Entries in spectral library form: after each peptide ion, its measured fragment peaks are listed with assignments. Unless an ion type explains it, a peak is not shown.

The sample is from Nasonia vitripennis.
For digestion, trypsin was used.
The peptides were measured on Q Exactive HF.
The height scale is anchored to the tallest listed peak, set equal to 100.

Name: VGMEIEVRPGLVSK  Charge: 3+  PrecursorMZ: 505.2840
Masse 129.10 Int. 100 = a2+
Masse 130.09 Int. 26 = y1-NH3+
Masse 147.11 Int. 41 = y1+
Masse 157.10 Int. 15 = b2+
Masse 215.14 Int. 15 = y4-NH3++
Masse 234.14 Int. 20 = y2+
Masse 318.11 Int. 10 = internal GME
Masse 549.34 Int. 21 = y10++
Masse 604.85 Int. 5 = y11-H2O++
Masse 613.86 Int. 22 = y11++
Masse 679.38 Int. 13 = y12++
Masse 707.89 Int. 45 = y13++
Masse 855.53 Int. 11 = y8+
Masse 984.57 Int. 13 = y9+
Masse 1097.66 Int. 10 = y10+
Chance of being right: 0.99

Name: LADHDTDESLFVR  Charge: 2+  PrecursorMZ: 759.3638
Masse 110.07 Int. 40 = imm. H
Masse 120.08 Int. 18 = imm. F
Masse 157.13 Int. 19 = a2+
Masse 175.12 Int. 55 = y1+
Masse 185.13 Int. 7 = b2+
Masse 201.12 Int. 13 = internal SL
Masse 253.09 Int. 40 = internal DH
Masse 274.19 Int. 6 = y2+
Masse 409.22 Int. 27 = a4+
Masse 421.26 Int. 8 = y3+
Masse 437.22 Int. 21 = b4+
Masse 552.24 Int. 34 = b5+
Masse 600.79 Int. 14 = y10-H2O++
Masse 609.79 Int. 87 = y10++
Masse 621.37 Int. 17 = y5+
Masse 658.30 Int. 15 = y11-H2O++
Masse 667.30 Int. 58 = y11++
Masse 702.82 Int. 35 = y12++
Masse 732.40 Int. 30 = y6-H2O+
Masse 750.36 Int. 57 = prec-H2O++
Masse 768.33 Int. 18 = b7+
Masse 865.44 Int. 23 = y7+
Masse 966.49 Int. 65 = y8+
Masse 1063.51 Int. 7 = y9-H2O+
Masse 1081.52 Int. 100 = y9+
Masse 1218.58 Int. 13 = y10+
Masse 1333.61 Int. 7 = y11+
Chance of being right: 0.99

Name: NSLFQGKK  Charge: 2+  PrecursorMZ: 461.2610
Masse 84.04 Int. 11 = imm. Q-NH3
Masse 84.08 Int. 28 = imm. K-NH3
Masse 86.10 Int. 100 = imm. L/I
Masse 87.06 Int. 49 = a1+
Masse 101.07 Int. 14 = imm. Q
Masse 120.08 Int. 34 = imm. F
Masse 129.10 Int. 60 = y1-H2O+
Masse 130.09 Int. 25 = y1-NH3+
Masse 147.11 Int. 51 = y1+
Masse 173.13 Int. 36 = internal SL-CO
Masse 174.09 Int. 59 = a2+
Masse 184.07 Int. 9 = b2-H2O+
Masse 186.12 Int. 5 = internal GK
Masse 201.12 Int. 20 = internal SL
Masse 202.08 Int. 51 = b2+
Masse 233.16 Int. 6 = internal LF-CO
Masse 261.16 Int. 5 = internal LF
Masse 275.21 Int. 4 = y2+
Masse 276.13 Int. 13 = internal FQ
Masse 297.16 Int. 23 = b3-H2O+
Masse 304.18 Int. 6 = y5++
Masse 314.18 Int. 5 = internal QGK
Masse 315.16 Int. 26 = b3+
Masse 332.23 Int. 24 = y3+
Masse 360.72 Int. 5 = y6++
Masse 404.24 Int. 20 = y7++
Masse 442.28 Int. 4 = y4-H2O+
Masse 443.26 Int. 14 = y4-NH3+
Masse 452.25 Int. 15 = prec-H2O++
Masse 452.75 Int. 34 = prec-NH3++
Masse 607.36 Int. 91 = y5+
Masse 720.44 Int. 43 = y6+
Chance of being right: 0.99

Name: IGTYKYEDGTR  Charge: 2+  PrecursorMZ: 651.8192
Masse 136.08 Int. 42 = imm. Y
Masse 171.11 Int. 22 = b2+
Masse 175.12 Int. 73 = y1+
Masse 272.16 Int. 29 = b3+
Masse 333.19 Int. 53 = y3+
Masse 434.71 Int. 9 = y7++
Masse 448.22 Int. 9 = y4+
Masse 516.24 Int. 18 = y8++
Masse 536.23 Int. 18 = internal KYED
Masse 566.77 Int. 22 = y9++
Masse 577.25 Int. 29 = y5+
Masse 595.28 Int. 45 = y10++
Masse 642.81 Int. 39 = prec-H2O++
Masse 740.32 Int. 100 = y6+
Masse 868.41 Int. 54 = y7+
Masse 1031.48 Int. 31 = y8+
Chance of being right: 0.99